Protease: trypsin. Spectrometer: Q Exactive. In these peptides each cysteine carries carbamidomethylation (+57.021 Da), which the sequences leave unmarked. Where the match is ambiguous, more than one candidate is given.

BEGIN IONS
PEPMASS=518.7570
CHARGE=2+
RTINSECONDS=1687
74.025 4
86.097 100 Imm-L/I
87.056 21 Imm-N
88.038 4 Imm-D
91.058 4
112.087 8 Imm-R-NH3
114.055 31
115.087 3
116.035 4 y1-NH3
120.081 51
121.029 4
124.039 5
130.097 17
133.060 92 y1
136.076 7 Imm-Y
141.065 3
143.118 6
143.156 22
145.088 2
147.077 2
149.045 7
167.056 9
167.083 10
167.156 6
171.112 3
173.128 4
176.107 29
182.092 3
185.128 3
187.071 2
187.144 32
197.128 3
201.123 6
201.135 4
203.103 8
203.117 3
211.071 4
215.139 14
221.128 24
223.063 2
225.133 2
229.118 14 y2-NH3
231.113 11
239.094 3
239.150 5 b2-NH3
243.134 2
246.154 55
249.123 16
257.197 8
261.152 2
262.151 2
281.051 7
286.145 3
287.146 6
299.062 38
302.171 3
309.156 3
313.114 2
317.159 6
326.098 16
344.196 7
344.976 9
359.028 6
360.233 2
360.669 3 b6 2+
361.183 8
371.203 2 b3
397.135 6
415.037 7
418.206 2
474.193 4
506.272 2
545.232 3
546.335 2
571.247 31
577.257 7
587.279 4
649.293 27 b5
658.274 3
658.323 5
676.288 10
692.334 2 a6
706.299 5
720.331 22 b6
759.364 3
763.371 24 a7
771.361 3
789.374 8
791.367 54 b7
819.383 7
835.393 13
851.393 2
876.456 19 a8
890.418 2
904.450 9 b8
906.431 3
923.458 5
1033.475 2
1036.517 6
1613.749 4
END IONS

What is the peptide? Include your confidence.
{"VRDYDAALN": "very likely"}

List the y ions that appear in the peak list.
y1.